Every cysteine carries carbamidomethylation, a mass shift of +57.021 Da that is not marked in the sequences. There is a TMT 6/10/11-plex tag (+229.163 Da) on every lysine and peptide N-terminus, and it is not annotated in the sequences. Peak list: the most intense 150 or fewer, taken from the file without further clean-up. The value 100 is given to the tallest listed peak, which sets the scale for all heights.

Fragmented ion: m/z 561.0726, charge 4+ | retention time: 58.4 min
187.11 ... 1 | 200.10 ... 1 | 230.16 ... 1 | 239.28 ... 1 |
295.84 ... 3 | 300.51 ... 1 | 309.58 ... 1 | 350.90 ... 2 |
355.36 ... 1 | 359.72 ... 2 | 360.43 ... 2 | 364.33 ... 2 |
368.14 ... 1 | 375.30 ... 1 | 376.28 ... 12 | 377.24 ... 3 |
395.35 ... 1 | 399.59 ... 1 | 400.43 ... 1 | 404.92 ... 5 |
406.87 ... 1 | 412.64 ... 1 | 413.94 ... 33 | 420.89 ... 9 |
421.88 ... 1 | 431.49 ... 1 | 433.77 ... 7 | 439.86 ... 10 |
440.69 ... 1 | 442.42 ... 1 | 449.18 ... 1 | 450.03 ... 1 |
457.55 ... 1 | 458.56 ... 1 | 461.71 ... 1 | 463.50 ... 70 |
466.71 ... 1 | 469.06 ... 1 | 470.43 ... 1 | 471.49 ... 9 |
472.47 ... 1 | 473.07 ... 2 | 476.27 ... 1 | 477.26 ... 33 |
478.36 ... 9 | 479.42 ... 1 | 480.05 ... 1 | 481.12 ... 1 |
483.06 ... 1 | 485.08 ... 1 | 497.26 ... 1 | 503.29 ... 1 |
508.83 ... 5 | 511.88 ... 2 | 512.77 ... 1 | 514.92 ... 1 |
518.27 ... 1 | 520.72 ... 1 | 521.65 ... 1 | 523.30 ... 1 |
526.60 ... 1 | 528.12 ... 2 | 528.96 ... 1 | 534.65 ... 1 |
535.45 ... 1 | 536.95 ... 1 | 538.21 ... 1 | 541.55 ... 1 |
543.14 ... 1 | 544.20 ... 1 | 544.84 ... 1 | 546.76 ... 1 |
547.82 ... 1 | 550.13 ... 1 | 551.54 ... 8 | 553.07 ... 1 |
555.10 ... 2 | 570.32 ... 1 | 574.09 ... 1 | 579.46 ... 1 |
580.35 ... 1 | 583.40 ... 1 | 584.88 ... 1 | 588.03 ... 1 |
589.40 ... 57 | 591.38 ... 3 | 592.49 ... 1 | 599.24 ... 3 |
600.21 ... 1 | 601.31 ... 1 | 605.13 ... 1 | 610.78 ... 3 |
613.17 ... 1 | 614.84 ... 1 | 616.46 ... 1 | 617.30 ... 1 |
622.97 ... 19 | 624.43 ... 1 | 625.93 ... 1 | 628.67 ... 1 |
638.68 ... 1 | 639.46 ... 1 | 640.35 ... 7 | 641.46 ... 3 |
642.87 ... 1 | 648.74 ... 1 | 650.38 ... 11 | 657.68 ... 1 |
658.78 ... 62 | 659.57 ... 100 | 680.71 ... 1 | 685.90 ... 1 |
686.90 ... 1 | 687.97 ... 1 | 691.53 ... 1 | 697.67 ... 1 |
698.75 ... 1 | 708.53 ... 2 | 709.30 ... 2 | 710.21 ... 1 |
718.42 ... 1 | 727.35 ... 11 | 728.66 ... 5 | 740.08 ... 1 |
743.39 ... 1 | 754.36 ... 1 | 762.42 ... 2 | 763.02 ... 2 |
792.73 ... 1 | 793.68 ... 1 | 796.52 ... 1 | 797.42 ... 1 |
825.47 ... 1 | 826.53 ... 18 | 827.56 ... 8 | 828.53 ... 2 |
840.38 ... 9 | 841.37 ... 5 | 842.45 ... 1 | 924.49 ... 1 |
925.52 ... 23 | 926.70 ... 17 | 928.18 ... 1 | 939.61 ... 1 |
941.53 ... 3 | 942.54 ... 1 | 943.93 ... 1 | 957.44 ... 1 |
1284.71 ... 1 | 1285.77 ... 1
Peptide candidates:
- EIPAWVPFDPAAQITK: near certain, 99%
Theoretical neutral mass: 2240.2611 Da
Precursor error: +0.1 ppm
Share of listed intensity explained: 46%
Precursor neutral mass: 2240.261 Da
Residues whose order the peaks leave open: E1-A4, F8-A11
Interpreted peaks: 463.50 b6²⁺ | 658.78 y10²⁺ | 413.94 b5²⁺ | 477.26 y2 | 925.52 b6 | 826.53 b5 or b13²⁺ | 926.70 b6 M+1 | 376.28 y1 | 727.35 b11²⁺ | 478.36 y2 M+1 | 640.35 b4 | 295.84 y3²⁺ | 377.24 y1 M+1 | 641.46 b4 M+1 | 708.53 y11²⁺ | 359.72 y4²⁺ | 511.88 b7²⁺

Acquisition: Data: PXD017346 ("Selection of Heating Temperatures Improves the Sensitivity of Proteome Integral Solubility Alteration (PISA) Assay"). The sample was obtained from Homo sapiens. Experimental condition: material: cell line lysate. Enzyme: trypsin. Which instrument and fragmentation? Orbitrap Fusion and CID. Fragment m/z values are accurate only to about 0.5.